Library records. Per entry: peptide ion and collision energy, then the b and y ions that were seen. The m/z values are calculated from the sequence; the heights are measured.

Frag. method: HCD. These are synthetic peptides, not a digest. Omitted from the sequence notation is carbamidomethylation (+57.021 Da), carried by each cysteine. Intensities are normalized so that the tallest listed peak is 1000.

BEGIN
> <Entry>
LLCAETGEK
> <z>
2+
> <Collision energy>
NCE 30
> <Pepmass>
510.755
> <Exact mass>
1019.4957
        mz  INTENSITY annotation
   147.113        156         y1
   227.175        229         b2
   333.177         43         y3
   387.206         36         b3
   397.671        199       y7++
   434.225         87         y4
   454.213         96       y8++
   563.267         71         y5
   634.304        257         y6
   745.355         30         b7
   794.335       1000         y7
   907.419        195         y8
END

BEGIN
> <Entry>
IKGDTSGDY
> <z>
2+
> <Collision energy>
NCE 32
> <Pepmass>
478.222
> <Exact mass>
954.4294
        mz  INTENSITY annotation
   182.081       1000         y1
   242.186        117         b2
   297.108        194         y2
   299.208         23         b3
   301.661          8       b6++
   354.130         22         y3
   387.685         14       b8++
   414.235        102         b4
   441.162         15         y4
   515.282         40         b5
   542.209         15         y5
   602.314         59         b6
   659.336         92         b7
   714.258         12         y7
   774.363        489         b8
   842.353        163         y8
END

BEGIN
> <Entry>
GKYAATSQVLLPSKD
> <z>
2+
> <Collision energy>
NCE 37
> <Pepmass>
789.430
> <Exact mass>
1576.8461
        mz  INTENSITY annotation
   134.045         72         y1
   186.124        412         b2
   262.140        382         y2
   420.224        118         b4
   446.225       1000         y4
   491.261         79         b5
   559.309        243         y5
   592.309         41         b6
   672.393         73         y6
   679.341         20         b7
   771.461         22         y7
   807.400         48         b8
   906.468         80         b9
   986.552         25         y9
  1019.552         51        b10
  1087.599         37        y10
  1132.636         33        b11
  1158.636         41        y11
  1229.674         34        y12
  1229.689         34        b12
  1392.737         21        y13
END

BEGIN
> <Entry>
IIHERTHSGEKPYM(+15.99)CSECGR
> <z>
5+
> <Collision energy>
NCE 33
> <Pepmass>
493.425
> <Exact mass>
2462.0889
        mz  INTENSITY annotation
   175.119        101         y1
   196.589         44       y3++
   227.175         60         b2
   232.140        335         y2
   364.234         49         b3
   392.171       1000         y3
   444.246         41       b7++
   487.762         32       b8++
   521.214        270         y4
   565.947         58     b14+++
   580.794         58      b10++
   608.246         65         y5
   619.291         57     b15+++
   644.841         35      b11++
   768.276         39         y6
END

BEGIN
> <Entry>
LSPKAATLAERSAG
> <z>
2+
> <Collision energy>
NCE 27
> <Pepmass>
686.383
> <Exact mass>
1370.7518
        mz  INTENSITY annotation
   201.123        152         b2
   390.210        124         y4
   426.271         65         b4
   497.308        254         b5
   519.252         99         y5
   537.799        138      y11++
   568.345        142         b6
   586.325       1000      y12++
   590.289        359         y6
   629.841        118      y13++
   669.393        227         b7
   703.373        215         y7
   804.421        330         y8
   875.458        453         y9
   946.495        560        y10
  1171.643         54        y12
END

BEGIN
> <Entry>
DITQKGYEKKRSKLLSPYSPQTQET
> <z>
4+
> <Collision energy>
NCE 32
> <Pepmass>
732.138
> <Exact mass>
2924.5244
        mz  INTENSITY annotation
   120.066       1000         y1
   229.118        448         b2
   249.108        285         y2
   330.166        144         b3
   377.167         86         y3
   458.225         49         b4
   478.214         67         y4
   559.321         15     b14+++
   586.320         28         b5
   596.322         10      b10++
   597.016         83     b15+++
   626.027        273     b16+++
   658.377         78     b17+++
   674.373         27      b11++
   712.732        180     b18+++
   741.743        815     b19+++
   774.094        178     b20+++
   781.936         40      b13++
   816.780        403     b21+++
   838.478         56      b14++
   850.462        136     b22+++
   893.148         99     b23+++
   895.020        116      b15++
   932.002         41      y16++
   935.447         27         b8
   938.536        303      b16++
   987.063         29      b17++
   996.050         22      y17++
  1060.571         33      y18++
  1068.594        145      b18++
  1112.110        350      b19++
  1224.666         28      b21++
END

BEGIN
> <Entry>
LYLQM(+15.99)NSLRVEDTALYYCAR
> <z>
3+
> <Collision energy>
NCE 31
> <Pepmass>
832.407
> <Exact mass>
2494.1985
        mz  INTENSITY annotation
   175.119        260         y1
   277.155       1000         b2
   390.239        122         b3
   406.187        130         y3
   568.300         78       b9++
   569.250        332         y4
   682.356         82      b11++
   732.313        683         y5
   739.869         93      b12++
   758.864        135      y12++
   815.406        161      y13++
   845.397        394         y6
   858.922        230      y14++
   915.944        294      y15++
   916.435        491         y7
   989.461        651      y16++
  1017.482        344         y8
  1053.491        452      y17++
  1110.033        726      y18++
  1132.509        200         y9
  1191.564        151      y19++
  1261.552         96        y10
END

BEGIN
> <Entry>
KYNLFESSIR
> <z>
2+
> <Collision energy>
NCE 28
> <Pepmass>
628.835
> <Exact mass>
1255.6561
        mz  INTENSITY annotation
   175.119        172         y1
   288.203         27         y2
   292.166        244         b2
   375.235         45         y3
   406.208         95         b3
   462.267        293         y4
   519.293        151         b4
   564.788         24       y9++
   591.310        396         y5
   666.361         84         b5
   738.378        896         y6
   795.404         69         b6
   851.462        364         y7
   882.436         16         b7
   965.505       1000         y8
   969.468         27         b8
  1082.552         36         b9
  1128.568        847         y9
END